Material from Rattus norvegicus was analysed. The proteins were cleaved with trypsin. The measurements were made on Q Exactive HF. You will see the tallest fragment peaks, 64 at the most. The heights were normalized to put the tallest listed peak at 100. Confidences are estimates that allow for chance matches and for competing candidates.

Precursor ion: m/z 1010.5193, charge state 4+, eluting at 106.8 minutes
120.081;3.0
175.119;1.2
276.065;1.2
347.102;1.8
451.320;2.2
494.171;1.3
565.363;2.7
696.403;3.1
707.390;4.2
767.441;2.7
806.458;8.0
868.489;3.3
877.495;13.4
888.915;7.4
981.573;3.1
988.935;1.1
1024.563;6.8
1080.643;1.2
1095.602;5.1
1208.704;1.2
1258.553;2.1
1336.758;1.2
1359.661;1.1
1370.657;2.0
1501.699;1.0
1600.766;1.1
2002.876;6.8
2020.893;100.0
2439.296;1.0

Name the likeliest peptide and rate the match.
[+304.2071]-ESSVVAFAC[+57.0215]DMVPFPVTTDMTLQQVLTAMNK[+304.2071], 99%

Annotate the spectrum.
120.08 immonium F
347.10 int. AC[+57.0215]D
451.32 y1+
494.17 int. FAC[+57.0215]D
565.36 y2+
696.40 y3+
707.39 b4+
767.44 y4+
806.46 b5+
868.49 y5+
877.50 b6+
981.57 y6+
1024.56 b7+
1080.64 y7+
1095.60 b8+
1208.70 y8+
1336.76 y9+
1370.66 b10+
1501.70 b11+
1600.77 b12+
2439.30 y19+

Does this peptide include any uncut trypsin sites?
None were missed.

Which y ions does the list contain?
y1, y2, y3, y4, y5, y6, y7, y8, y9 and y19.

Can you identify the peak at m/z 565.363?
m/z 565.363 is y2+: the last 2 residues (NK), charge 1+.

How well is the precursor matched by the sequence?
We calculate m/z 1010.5191, so the error is +0.2 ppm.